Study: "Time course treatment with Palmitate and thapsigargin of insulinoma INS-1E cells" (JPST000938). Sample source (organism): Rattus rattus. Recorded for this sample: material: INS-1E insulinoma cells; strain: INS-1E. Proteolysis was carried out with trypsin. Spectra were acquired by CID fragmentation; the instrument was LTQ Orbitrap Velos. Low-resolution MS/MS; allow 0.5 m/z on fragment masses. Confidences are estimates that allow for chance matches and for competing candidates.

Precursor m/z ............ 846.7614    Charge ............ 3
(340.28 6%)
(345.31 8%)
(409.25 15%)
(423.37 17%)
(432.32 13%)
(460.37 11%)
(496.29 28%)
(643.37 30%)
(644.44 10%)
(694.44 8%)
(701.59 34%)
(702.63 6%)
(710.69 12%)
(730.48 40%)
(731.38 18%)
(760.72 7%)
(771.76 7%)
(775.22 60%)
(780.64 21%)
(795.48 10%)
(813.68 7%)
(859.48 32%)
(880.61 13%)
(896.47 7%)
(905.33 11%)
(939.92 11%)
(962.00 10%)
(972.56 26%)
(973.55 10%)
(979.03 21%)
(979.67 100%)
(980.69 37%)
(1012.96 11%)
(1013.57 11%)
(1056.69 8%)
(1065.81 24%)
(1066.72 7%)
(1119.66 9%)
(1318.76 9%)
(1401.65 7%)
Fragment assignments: {"y3+ +SM(+15.99)R": 409.25, "y4+ +S": 496.29, "y5+ +F": 643.37, "y6+ +S": 730.48, "y7+ +E": 859.48, "y8+ +L": 972.56, "y9+ +F": 1119.66, "y13++": 780.64, "b3+ +(+304.21)-FLE": 694.44, "b5+ +GE": 880.61, "b6+ +V": 979.67, "b9+ +PLE": 1318.76, "b10++ +T": 710.69, "b13++ +FLE": 905.33, "b16++ +SFS": 1065.81, "b10-H2O++": 701.59, "b11-H2O++": 775.22, "b16-H2O++": 1056.69, "y5+ isotope": 644.44, "y6+ isotope": 731.38, "y8+ isotope": 973.55, "b6+ isotope": 980.69}
Peptide matches:
1. (+304.21)-FLEGEVPLETFLESFSSM(+15.99)R	0.99
PTMs: an iTRAQ 8-plex tag on the N-terminus and oxidation on M18 | Elemental formula: C108[13C]7H176N25[15N]O36S | Theoretical neutral mass: 2537.2666 Da | Mass error: -1.7 ppm | Source protein: Vacuolar protein sorting 37C (Yeast) (Predicted) (Vps37c, M0R461) | Protein positions: 122-140 | Stretches of unproven order: F1-E3, G4-E5, P7-E9, S17-R19